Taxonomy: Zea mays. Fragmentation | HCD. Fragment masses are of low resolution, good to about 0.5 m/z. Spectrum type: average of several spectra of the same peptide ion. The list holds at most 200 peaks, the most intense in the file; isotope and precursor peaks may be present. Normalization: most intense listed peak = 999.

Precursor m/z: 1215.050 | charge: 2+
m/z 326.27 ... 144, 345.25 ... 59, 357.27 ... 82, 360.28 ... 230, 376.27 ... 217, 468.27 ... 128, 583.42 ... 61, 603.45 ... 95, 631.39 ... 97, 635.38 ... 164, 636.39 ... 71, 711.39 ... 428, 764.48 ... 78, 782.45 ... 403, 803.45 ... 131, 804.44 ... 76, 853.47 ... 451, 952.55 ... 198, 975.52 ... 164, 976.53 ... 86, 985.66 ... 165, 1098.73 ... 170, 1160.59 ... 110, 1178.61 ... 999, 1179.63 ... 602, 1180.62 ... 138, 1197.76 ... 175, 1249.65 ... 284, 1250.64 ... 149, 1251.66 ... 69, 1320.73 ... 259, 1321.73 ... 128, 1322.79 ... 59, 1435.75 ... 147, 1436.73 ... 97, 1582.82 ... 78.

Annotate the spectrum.
b3	360.28
y4	376.27
b5	603.45
y7	711.39
y8-H2O	764.48
y8	782.45
y9	853.47
y10	952.55
y12-H2O	1160.59
y12	1178.61
y12 M+1	1179.63
b10	1180.62
y13	1249.65
y13 M+1	1250.64
b11	1251.66
y14	1320.73
y14 M+1	1321.73
y15	1435.75
y15 M+1	1436.73
y16	1582.82

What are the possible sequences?
LVFWGEDFDAAPEVAAYGDGDGK [99%]

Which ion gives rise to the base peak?
For m/z 1178.61, the assignment is y12: the last 12 residues (PEVAAYGDGDGK), charge 1+.